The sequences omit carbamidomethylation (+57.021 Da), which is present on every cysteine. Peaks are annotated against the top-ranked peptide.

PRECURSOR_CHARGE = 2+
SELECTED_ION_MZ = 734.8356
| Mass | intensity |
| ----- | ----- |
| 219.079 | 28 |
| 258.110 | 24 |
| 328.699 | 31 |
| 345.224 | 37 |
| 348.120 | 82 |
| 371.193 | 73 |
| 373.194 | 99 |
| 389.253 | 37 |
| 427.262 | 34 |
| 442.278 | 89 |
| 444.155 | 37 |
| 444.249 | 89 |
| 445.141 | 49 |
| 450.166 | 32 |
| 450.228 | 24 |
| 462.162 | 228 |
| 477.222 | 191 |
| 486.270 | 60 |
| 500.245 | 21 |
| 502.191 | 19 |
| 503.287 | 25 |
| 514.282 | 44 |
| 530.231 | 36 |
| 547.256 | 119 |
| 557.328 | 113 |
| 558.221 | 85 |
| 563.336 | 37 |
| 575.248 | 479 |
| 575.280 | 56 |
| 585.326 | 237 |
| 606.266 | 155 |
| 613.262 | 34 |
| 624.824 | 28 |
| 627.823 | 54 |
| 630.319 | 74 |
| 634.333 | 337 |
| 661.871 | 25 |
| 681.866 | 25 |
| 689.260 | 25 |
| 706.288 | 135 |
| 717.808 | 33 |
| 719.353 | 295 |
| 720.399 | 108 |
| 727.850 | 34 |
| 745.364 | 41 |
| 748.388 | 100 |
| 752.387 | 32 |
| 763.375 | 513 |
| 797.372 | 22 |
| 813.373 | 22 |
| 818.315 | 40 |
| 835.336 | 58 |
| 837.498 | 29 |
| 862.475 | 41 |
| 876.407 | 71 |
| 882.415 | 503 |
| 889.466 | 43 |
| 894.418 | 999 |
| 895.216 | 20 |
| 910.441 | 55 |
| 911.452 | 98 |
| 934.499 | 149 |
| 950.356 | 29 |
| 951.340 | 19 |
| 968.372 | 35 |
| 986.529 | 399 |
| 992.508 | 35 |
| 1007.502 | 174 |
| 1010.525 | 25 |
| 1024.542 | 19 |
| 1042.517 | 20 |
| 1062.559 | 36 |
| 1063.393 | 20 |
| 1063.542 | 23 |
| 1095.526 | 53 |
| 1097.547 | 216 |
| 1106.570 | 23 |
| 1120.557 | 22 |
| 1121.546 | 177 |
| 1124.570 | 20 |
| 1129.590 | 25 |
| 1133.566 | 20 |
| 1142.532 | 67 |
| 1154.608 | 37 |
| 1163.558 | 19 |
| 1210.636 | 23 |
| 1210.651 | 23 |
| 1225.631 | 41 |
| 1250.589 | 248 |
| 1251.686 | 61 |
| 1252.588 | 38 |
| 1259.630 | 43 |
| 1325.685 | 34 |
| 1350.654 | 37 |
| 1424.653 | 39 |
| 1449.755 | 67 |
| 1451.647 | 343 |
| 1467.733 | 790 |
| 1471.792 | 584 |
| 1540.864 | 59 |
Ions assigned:
y2	389.25
y3	503.29
y4	634.33
y5	763.38
y6	894.42
y7	1007.50
y8	1121.55
y9	1250.59
b2	219.08
b3	348.12
b4	462.16
b5	575.25
b6	706.29
b7	835.34
y3-NH3	486.27
y5-H2O	745.36
y6-H2O	876.41
b4-H2O	444.16
b4-NH3	445.14
b5-NH3	558.22
b6-NH3	689.26
b7-NH3	818.32
b9-NH3	1063.39
a5	547.26
Proposed sequence: SMENIMEMNK(+86.04)R
How sure: fairly confident
Chemical formula: C58H101N17O21S3; Matched intensity: 38%; Cleavages seen: 8 of 10; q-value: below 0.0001; From protein: Disks large homolog 1 (Dlg1, Q811D0); Protein positions: 835-845

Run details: Material from Mus musculus was analysed. Kidney tissue ground in liquid nitrogen and lysed in 8 M urea with deacetylase inhibitors (NAM, TSA). Proteins reduced with DTT, alkylated with iodoacetamide and digested with trypsin. Lactyl-lysine peptides enriched, analysed by LC-MS/MS on a timsTOF Pro. Sample conditions: material: kidney. Proteins were proteolysed with trypsin. Instrument used: timsTOF Pro. The peak lists were processed by MaxQuant, which moves fragments of known charge to their 1+ m/z.